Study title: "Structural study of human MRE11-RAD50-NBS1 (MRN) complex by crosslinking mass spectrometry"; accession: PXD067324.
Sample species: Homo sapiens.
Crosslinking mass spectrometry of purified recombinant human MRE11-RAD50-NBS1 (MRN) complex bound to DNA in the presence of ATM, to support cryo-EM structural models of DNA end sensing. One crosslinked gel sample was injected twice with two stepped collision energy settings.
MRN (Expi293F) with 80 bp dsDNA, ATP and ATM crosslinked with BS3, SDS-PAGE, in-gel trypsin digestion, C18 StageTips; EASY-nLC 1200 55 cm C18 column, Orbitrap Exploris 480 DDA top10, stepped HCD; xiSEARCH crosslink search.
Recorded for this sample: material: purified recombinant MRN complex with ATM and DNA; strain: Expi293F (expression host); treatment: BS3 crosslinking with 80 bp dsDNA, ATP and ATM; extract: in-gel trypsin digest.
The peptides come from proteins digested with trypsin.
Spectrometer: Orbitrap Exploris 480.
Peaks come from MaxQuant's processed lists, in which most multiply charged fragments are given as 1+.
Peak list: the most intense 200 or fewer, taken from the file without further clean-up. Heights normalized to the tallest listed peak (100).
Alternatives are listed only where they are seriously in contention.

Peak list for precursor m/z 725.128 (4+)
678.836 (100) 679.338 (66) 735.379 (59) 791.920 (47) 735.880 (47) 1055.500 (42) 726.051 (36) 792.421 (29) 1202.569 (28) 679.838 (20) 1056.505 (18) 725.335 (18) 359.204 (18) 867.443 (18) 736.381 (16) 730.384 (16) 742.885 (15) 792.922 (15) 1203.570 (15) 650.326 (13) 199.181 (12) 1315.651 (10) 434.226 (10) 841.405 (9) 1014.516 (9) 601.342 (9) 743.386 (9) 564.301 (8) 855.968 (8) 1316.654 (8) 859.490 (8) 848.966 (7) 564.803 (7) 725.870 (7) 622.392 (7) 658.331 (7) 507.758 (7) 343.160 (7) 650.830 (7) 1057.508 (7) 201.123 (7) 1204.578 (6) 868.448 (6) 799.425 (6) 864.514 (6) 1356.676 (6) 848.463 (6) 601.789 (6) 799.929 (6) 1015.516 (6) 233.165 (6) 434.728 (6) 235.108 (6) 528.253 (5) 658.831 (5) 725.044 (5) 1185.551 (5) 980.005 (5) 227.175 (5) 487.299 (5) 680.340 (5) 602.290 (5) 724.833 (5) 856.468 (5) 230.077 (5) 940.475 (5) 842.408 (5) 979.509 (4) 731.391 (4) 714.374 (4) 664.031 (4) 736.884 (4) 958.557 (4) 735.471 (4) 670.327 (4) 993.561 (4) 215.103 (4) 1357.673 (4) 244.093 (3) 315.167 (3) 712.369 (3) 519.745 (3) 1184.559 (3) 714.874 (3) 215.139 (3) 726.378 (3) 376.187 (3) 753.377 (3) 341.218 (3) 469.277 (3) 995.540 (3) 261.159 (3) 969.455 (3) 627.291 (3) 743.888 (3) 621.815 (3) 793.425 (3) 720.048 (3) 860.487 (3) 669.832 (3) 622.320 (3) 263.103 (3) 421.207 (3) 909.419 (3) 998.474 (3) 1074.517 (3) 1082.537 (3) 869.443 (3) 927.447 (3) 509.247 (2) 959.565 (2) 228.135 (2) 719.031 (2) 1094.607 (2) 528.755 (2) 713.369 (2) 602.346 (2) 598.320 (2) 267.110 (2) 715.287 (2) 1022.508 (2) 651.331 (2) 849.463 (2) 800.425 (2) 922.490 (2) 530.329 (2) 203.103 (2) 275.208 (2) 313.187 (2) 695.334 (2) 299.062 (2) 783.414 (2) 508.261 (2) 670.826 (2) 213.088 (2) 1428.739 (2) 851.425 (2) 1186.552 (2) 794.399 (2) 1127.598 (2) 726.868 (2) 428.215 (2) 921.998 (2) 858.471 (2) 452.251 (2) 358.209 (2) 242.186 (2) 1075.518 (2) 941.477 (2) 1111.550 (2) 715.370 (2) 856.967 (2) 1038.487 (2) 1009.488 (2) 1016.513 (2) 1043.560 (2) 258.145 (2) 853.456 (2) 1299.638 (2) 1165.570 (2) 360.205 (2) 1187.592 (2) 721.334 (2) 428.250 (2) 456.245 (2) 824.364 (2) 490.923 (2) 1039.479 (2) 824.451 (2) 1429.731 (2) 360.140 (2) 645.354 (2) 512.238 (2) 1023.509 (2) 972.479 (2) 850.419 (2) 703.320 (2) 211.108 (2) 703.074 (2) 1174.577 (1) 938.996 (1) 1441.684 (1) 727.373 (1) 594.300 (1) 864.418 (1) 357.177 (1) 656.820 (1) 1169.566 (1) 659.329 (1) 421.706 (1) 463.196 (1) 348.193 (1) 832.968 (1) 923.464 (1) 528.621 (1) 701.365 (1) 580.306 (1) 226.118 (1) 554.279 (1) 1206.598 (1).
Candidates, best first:
- RLAQENEVDFILLGGDLFHENKPSR: 99%
Mods: none
Elemental formula: C128H201N37O40
Calculated mass: 2896.4832 Da
Intensity explained: 73%
Bonds covered: 17 of 24
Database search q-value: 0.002
Protein: Double-strand break repair protein MRE11 (MRE11, P49959)
Protein positions: 45-69
Specificity: one end was not made by the enzyme
Residues whose order the peaks leave open: R1-N6, P23-R25
Assignments:
* 359.204 = y3
* 487.299 = y4
* 601.342 = y5
* 730.384 = y6
* 867.443 = y7
* 434.226 = y7(2+)
* 1014.516 = y8
* 507.758 = y8(2+)
* 1127.598 = y9
* 564.301 = y9(2+)
* 621.815 = y10(2+)
* 1299.638 = y11
* 650.326 = y11(2+)
* 1356.676 = y12
* 678.836 = y12(2+)
* 735.379 = y13(2+)
* 791.920 = y14(2+)
* 848.463 = y15(2+)
* 921.998 = y16(2+)
* 979.509 = y17(2+)
* 712.369 = b6
* 841.405 = b7
* 421.207 = b7(2+)
* 940.475 = b8
* 1055.500 = b9
* 528.253 = b9(2+)
* 1202.569 = b10
* 601.789 = b10(2+)
* 1315.651 = b11
* 658.331 = b11(2+)
* 1428.739 = b12
* 357.177 = y6-17(2+)
* 850.419 = y7-17
* 669.832 = y12-18(2+)
* 670.327 = y12-17(2+)
* 783.414 = y14-17(2+)
* 1206.598 = y21-17(2+)
* 923.464 = b8-17
* 1038.487 = b9-17
* 519.745 = b9-17(2+)
* 1184.559 = b10-18
* 1185.551 = b10-17
* 1174.577 = a10
* 199.181 = IL-28 internal
* 215.103 = VD internal
* 227.175 = IL internal
* 228.135 = LGG internal
* 230.077 = GGD internal
* 233.165 = FI-28 internal
* 235.108 = DF-28 internal
* 244.093 = EN internal
* 261.159 = FI internal
* 263.103 = DF internal
* 267.110 = HE internal
* 313.187 = LAQ internal
* 341.218 = LLGG internal
* 343.160 = NEV internal
* 376.187 = DFI internal
* 509.247 = HENK internal
* 360.205 = y3 isotope
* 421.706 = b7(2+) isotope
* 434.728 = y7(2+) isotope
* 508.261 = y8(2+) isotope
* 528.755 = b9(2+) isotope
* 564.803 = y9(2+) isotope
* 602.290 = b10(2+) isotope
* 602.346 = y5 isotope
* 622.320 = y10(2+) isotope
* 650.830 = y11(2+) isotope
* 651.331 = y11(2+) 2nd isotope
* 658.831 = b11(2+) isotope
* 659.329 = b11(2+) 2nd isotope
* 670.826 = y12-17(2+) isotope
* 679.338 = y12(2+) isotope
* 679.838 = y12(2+) 2nd isotope
* 680.340 = y12(2+) 3rd isotope
* 713.369 = b6 isotope
* 731.391 = y6 isotope
* 735.880 = y13(2+) isotope
* 736.381 = y13(2+) 2nd isotope
* 736.884 = y13(2+) 3rd isotope
* 792.421 = y14(2+) isotope
* 792.922 = y14(2+) 2nd isotope
* 793.425 = y14(2+) 3rd isotope
* 842.408 = b7 isotope
* 848.966 = y15(2+) isotope
* 849.463 = y15(2+) 2nd isotope
* 868.448 = y7 isotope
* 941.477 = b8 isotope
* 980.005 = y17(2+) isotope
* 1015.516 = y8 isotope
* 1016.513 = y8 2nd isotope
* 1056.505 = b9 isotope
* 1057.508 = b9 2nd isotope
* 1186.552 = b10-17 isotope
* 1203.570 = b10 isotope
* 1204.578 = b10 2nd isotope
* 1316.654 = b11 isotope
* 1357.673 = y12 isotope
* 1429.731 = b12 isotope